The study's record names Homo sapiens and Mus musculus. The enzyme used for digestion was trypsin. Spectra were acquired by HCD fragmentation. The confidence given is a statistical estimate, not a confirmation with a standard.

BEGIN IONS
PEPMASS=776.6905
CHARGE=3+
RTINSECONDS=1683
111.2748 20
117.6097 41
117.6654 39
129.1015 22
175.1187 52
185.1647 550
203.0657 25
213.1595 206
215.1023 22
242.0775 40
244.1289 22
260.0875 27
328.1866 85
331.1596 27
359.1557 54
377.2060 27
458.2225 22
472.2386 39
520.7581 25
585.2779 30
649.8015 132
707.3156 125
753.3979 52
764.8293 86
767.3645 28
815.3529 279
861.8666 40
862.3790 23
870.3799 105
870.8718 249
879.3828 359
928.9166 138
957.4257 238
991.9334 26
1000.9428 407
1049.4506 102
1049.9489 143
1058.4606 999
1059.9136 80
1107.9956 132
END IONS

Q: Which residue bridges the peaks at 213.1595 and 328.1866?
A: The spacing comes out at 115.0271. That corresponds to aspartate (D), residue mass 115.0269.

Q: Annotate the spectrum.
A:
| m/z | ion |
|---|---|
| 175.1187 | y1 |
| 753.3979 | y6 |
| 377.2060 | y6++ |
| 520.7581 | y9++ |
| 585.2779 | y10++ |
| 649.8015 | y11++ |
| 707.3156 | y12++ |
| 764.8293 | y13++ |
| 815.3529 | y14++ |
| 879.3828 | y15++ |
| 928.9166 | y16++ |
| 957.4257 | y17++ |
| 1000.9428 | y18++ |
| 1058.4606 | y19++ |
| 1107.9956 | y20++ |
| 213.1595 | b2 |
| 328.1866 | b3 |
| 472.2386 | b5 |
| 870.3799 | y15-H2O++ |
| 870.8718 | y15-NH3++ |
| 991.9334 | y18-H2O++ |
| 1049.4506 | y19-H2O++ |
| 1049.9489 | y19-NH3++ |
| 185.1647 | a2 |
| 203.0657 | internal DS |
| 215.1023 | internal VD |
| 242.0775 | internal DSG-H2O |
| 244.1289 | internal SGV |
| 260.0875 | internal DSG |
| 359.1557 | internal VDSG |

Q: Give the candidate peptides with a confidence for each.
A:
1) IVDSGVQTDDEETADRTYASR: 99%

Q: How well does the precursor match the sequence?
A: That is an error of -0.7 ppm, since the calculated m/z is 776.6911.

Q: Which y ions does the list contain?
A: y1, y6, y9, y10, y11, y12, y13, y14, y15, y16, y17, y18, y19 and y20.

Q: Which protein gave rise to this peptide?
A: Protein piccolo (Pclo, Q9QYX7, Mus musculus), residues 3369 to 3389.

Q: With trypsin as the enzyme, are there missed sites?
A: Missed sites: 1, after R16.